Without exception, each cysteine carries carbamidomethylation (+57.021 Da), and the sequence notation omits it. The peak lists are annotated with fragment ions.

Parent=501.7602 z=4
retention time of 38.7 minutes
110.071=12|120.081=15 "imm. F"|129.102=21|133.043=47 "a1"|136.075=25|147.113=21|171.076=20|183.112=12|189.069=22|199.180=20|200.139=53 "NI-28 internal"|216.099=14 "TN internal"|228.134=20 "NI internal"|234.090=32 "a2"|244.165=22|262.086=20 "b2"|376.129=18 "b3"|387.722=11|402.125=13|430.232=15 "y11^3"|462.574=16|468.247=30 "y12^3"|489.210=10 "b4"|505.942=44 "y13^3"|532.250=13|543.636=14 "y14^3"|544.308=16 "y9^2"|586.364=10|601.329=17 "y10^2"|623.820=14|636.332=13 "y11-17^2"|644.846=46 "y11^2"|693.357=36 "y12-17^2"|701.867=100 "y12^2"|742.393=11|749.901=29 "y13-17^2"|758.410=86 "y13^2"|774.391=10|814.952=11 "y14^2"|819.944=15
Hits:
1. CTNILNSNGELRGFRPR, 90%
Elemental formula: C83H138N30O26S
Calculated monoisotopic mass: 2003.0119 Da
Explained intensity: 70%
Bond coverage: 7 of 16
Observed mass: 2003.012 Da
Residues the ladder does not order: C1-T2, G9-R17

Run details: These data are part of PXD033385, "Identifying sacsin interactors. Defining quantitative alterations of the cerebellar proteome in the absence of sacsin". The study covers Homo sapiens and Mus musculus. Proteins were digested with trypsin. Dissociation method: HCD.